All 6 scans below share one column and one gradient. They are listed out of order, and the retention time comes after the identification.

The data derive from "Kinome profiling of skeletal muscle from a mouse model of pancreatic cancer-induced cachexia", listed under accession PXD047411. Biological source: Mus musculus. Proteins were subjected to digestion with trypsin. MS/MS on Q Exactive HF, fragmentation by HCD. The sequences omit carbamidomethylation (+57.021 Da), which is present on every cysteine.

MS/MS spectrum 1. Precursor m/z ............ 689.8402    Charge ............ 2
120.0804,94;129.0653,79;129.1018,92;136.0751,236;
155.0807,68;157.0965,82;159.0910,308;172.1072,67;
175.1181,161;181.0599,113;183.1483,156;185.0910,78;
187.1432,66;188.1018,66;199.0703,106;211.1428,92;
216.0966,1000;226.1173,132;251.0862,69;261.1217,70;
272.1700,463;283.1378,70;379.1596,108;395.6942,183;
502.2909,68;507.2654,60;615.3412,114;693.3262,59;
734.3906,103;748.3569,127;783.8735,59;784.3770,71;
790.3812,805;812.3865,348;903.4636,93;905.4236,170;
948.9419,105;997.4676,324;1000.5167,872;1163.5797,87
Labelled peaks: 175.1181 y1; 507.2654 y4; 693.3262 y6; 790.3812 y7; 395.6942 y7²⁺; 903.4636 y8; 1000.5167 y9; 1163.5797 y10; 216.0966 b2; 379.1596 b3; 199.0703 b2-NH3; 188.1018 a2; 155.0807 internal-PG; 183.1483 internal-PL-CO; 211.1428 internal-PL; 261.1217 internal-YP; 120.0804 Imm-F; 136.0751 Imm-Y
Match: TNYPLPGEAFNR, secure
RT (min): 65.2

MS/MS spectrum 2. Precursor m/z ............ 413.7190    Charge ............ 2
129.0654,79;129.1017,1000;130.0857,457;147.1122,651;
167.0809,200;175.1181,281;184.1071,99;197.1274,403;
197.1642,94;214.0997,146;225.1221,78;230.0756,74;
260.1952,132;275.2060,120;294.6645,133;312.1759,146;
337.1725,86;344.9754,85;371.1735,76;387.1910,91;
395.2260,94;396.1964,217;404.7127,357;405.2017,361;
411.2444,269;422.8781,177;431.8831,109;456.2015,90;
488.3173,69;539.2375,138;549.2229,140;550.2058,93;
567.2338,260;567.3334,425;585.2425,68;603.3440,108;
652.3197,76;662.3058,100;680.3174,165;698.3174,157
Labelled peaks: 175.1181 y1; 312.1759 y2; 411.2444 y3; 567.3334 y5; 652.3197 b6; 404.7127 precursor-H2O²⁺; 405.2017 precursor-NH3²⁺
Match: QMGVVHR, probable
RT (min): 8.5

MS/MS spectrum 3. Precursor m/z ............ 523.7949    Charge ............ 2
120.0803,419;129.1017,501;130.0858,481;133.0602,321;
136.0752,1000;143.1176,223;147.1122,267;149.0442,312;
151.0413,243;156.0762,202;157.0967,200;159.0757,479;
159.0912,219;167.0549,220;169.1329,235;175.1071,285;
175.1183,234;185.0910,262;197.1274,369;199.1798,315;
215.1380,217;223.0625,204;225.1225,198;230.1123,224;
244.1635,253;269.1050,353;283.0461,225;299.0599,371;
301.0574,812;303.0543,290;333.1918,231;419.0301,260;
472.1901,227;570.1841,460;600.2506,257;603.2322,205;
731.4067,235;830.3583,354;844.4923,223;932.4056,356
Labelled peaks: 147.1122 y1; 333.1918 y2; 731.4067 y6; 844.4923 y7; 129.1017 y1-H2O; 130.0858 y1-NH3; 185.0910 b2-H2O; 175.1071 a2; 159.0912 Imm-W
Match: TTLLDVAWK, secure
RT (min): 84.4

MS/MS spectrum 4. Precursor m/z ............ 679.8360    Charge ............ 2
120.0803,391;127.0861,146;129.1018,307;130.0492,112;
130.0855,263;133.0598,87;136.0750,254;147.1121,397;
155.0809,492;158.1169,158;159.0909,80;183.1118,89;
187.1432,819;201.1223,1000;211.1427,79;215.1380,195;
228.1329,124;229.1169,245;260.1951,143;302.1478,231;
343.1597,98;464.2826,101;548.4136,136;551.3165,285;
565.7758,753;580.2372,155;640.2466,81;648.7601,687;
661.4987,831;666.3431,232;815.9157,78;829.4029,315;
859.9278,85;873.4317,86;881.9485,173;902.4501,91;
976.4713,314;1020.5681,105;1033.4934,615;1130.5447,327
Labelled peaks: 147.1121 y1; 260.1951 y2; 464.2826 y4; 551.3165 y5; 666.3431 y6; 829.4029 y7; 976.4713 y8; 1033.4934 y9; 1130.5447 y10; 565.7758 y10²⁺; 229.1169 b2; 129.1018 y1-H2O; 130.0855 y1-NH3; 201.1223 a2; 127.0861 internal-PG-CO; 155.0809 internal-PG; 211.1427 internal-IP; 302.1478 internal-PGF; 580.2372 internal-PGFYD; 120.0803 Imm-F; 136.0750 Imm-Y
Match: DIPGFYDSGFLK, secure
RT (min): 105.1

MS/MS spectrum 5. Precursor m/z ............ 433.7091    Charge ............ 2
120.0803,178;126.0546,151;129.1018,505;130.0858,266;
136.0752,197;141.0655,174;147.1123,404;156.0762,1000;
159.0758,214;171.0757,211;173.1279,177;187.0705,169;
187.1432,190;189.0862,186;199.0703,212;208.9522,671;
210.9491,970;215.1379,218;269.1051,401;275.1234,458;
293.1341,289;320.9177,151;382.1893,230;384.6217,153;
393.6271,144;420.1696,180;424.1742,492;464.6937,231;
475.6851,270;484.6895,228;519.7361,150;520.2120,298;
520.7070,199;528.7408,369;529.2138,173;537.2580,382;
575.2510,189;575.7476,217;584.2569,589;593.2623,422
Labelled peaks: 156.0762 y1; 293.1341 y2; 424.1742 y3; 537.2580 y4; 275.1234 y2-H2O; 199.0703 b2-H2O; 189.0862 a2; 382.1893 internal-IMH
Match: ESLIMHH, secure
RT (min): 20.9

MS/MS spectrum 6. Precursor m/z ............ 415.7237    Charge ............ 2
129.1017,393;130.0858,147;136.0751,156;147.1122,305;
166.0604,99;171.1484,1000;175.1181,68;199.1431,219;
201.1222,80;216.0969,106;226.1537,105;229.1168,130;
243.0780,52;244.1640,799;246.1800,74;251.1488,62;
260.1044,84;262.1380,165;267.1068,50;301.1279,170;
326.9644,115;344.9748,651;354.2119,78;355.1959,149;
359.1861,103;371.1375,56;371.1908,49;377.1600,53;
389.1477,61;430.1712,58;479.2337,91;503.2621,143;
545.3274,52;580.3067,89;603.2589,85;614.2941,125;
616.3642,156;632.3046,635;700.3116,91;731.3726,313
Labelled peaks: 147.1122 y1; 244.1640 y2; 503.2621 y4; 632.3046 y5; 731.3726 y6; 199.1431 b2; 129.1017 y1-H2O; 130.0858 y1-NH3; 226.1537 y2-H2O; 354.2119 y3-H2O; 355.1959 y3-NH3; 614.2941 y5-H2O; 171.1484 a2; 201.1222 internal-VE-CO; 229.1168 internal-VE; 260.1044 internal-MQ; 371.1375 internal-EMQ-H2O; 389.1477 internal-EMQ
Match: VVEMQPK, secure
RT (min): 17.3